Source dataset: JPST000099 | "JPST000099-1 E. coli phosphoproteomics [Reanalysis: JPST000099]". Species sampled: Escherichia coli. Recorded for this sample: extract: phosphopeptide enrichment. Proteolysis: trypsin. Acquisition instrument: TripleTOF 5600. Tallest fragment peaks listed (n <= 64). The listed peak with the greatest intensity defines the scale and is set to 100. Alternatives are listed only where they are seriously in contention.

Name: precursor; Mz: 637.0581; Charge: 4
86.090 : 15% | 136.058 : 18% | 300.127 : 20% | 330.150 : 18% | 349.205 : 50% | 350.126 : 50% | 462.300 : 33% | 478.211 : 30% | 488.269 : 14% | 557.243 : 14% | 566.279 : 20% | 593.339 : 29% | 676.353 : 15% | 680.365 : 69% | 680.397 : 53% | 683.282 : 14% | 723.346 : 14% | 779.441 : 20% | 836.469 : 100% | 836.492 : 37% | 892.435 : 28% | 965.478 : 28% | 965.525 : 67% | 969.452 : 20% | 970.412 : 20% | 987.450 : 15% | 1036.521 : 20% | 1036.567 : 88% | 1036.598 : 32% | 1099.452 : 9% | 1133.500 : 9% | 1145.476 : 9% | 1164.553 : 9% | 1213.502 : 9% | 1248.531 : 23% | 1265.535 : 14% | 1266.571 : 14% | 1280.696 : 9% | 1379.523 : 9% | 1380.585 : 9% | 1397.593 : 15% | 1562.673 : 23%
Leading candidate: NSQTGNWQAYDMIAEGVSMITTK
How sure: 90%
Formula: C108H169N29O38S2
Calculated mass: 2544.1625 Da
Precursor error: +16.0 ppm
Bonds covered: 11 of 22
Protein's organism: Escherichia coli
Precursor neutral mass: 2544.203 Da
Order not shown by the fragments: N1-Q3, T4-A9, Y10-D11, M12-I13, T21-K23
Ion assignments:
ion	m/z
b3	330.15
y3	349.21
y4	462.30
y5	593.34
y6	680.37
y7	779.44
y8	836.47
y9	965.53
b9-NH3	970.41
b9	987.45
y10	1036.52
b11	1265.54
y12	1280.70
b12-NH3	1379.52
b14-H2O	1562.67